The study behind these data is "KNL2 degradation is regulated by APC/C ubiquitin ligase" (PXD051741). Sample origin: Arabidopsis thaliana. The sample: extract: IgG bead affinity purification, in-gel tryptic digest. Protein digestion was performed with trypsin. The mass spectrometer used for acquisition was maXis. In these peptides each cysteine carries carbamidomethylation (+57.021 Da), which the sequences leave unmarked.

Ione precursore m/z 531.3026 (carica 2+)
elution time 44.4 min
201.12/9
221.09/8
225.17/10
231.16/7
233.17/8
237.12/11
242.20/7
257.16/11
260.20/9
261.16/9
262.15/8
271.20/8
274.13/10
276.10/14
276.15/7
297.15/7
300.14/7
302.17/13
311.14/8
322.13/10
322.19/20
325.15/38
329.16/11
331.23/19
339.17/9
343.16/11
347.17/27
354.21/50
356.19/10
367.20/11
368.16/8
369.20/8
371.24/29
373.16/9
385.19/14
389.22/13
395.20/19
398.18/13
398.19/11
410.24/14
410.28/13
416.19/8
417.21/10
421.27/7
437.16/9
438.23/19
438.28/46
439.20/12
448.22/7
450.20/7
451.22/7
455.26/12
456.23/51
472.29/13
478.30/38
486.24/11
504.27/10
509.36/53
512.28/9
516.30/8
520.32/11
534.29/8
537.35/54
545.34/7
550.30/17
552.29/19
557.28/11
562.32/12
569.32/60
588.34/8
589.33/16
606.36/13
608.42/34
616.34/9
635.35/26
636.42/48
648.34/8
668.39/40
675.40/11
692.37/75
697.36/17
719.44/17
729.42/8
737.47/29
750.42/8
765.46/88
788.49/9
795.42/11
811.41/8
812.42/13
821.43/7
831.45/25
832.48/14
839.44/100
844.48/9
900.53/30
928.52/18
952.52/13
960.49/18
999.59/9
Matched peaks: a_2 = 201.12 | y_2 = 260.20 | b_3-H2O = 325.15 | y_3 = 331.23 | b_3 = 343.16 | b_4-H2O = 438.23 | y_4 = 478.30 | y_5-NH3 = 589.33 | y_5 = 606.36 | y_6 = 719.44
Top hit: EVNLQFAIK
ID confidence: 90%
Alternatives: nothing close
Modifications: none; Elemental formula: C49H80N12O14; Calculated mass: 1060.5917 Da; Matched intensity: 10%; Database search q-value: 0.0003; Order not fixed by the main ion series: E1-N3, I8-K9